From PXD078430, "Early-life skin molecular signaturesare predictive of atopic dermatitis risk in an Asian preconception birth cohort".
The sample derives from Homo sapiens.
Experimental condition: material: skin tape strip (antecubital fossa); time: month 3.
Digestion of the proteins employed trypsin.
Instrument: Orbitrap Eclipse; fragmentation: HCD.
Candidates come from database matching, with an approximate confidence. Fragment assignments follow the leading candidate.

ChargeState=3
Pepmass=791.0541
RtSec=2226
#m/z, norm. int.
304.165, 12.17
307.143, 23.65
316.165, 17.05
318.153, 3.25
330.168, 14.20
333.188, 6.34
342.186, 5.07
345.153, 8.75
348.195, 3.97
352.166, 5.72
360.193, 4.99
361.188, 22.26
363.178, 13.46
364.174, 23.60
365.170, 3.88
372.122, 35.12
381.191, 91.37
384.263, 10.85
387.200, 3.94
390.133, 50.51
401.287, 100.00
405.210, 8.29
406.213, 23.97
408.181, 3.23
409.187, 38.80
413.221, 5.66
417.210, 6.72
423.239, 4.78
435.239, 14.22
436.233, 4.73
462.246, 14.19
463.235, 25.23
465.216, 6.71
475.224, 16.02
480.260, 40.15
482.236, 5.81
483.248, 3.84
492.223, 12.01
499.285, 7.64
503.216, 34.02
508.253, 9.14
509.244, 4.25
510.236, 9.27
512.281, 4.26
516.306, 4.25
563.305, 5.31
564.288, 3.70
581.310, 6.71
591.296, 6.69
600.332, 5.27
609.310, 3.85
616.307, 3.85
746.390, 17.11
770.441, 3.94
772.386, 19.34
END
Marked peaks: -
Possible identities: no peptide assigned
Observed mass: 2370.140 Da